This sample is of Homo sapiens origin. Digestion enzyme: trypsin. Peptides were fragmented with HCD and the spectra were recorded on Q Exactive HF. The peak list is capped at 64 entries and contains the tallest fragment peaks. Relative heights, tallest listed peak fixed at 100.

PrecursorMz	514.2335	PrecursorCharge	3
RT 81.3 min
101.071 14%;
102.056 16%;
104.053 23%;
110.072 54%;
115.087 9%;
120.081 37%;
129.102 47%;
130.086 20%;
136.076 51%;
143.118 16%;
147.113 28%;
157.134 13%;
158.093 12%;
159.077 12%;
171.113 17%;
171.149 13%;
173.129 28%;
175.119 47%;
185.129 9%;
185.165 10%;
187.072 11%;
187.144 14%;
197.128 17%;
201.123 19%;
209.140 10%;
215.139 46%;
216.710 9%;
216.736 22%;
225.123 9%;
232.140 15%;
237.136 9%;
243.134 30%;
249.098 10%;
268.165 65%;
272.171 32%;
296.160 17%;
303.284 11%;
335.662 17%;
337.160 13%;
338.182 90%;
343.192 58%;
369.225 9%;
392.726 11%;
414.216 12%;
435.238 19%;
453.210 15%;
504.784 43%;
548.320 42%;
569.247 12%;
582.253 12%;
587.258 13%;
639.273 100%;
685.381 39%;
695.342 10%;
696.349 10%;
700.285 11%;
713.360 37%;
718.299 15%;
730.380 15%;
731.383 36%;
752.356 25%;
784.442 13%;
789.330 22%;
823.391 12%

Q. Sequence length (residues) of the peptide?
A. Length: 13 residues.

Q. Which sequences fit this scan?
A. QHAYSMALGEDYR, probability 99%

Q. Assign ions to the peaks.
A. 175.119 y1, 338.182 y2, 453.210 y3, 582.253 y4, 639.273 y5, 752.356 y6, 823.391 y7, 337.160 b3, 587.258 b5, 718.299 b6, 789.330 b7, 158.093 y1-NH3, 249.098 b2-NH3, 569.247 b5-H2O, 700.285 b6-H2O, 101.071 a1, 102.056 imm(E), 104.053 imm(M), 110.072 imm(H), 136.076 imm(Y)

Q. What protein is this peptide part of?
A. Synapsin-3 (SYN3, O14994), residues 166 to 178.

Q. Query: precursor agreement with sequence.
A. Calculated m/z: 514.2332; error: +0.7 ppm.

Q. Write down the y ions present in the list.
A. y1, y2, y3, y4, y5, y6 and y7.

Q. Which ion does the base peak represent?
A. The identity of the m/z 639.273 peak is y5: the last 5 residues (GEDYR), charge 1+.